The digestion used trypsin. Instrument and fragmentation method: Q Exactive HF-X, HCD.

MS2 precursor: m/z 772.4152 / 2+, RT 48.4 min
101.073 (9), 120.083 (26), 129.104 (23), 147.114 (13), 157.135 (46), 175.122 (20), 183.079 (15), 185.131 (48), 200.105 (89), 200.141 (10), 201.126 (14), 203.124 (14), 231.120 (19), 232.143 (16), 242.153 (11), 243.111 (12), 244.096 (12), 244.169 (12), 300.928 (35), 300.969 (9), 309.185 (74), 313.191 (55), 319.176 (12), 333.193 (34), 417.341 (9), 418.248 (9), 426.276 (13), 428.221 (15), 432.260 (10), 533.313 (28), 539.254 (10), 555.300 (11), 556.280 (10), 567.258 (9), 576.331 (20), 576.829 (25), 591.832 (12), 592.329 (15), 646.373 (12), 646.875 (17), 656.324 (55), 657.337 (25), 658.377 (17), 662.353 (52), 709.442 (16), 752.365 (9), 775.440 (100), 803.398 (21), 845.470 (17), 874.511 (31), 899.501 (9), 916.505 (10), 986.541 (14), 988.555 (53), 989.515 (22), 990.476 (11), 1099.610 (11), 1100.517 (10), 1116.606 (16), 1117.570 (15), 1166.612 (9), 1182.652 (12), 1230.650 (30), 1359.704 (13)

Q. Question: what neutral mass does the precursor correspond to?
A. 1542.816 Da, obtained as 2 × (m/z − 1.00728).

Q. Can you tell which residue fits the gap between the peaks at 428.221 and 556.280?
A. Observed difference: 128.059. Matching residue: glutamine (Q). Residue mass: 128.059.

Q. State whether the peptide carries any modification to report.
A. Negative.

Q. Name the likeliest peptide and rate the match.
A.
1. ALENQNVIETVTGR (prob. 0.99)

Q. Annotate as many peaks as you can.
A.
  175.122 y1
  232.143 y2
  333.193 y3
  432.260 y4
  533.313 y5
  662.353 y6
  775.440 y7
  874.511 y8
  988.555 y9
  1116.606 y10
  1230.650 y11
  1359.704 y12
  185.131 b2
  428.221 b4
  556.280 b5
  539.254 b5-17
  752.365 b7-17
  157.135 a2
  101.073 imm. Q
Apparently also in the isolation window: VEDTGQAGAWLVSGR [z=2] - y3 319.176, y4 418.248, y8 845.470, y9 916.505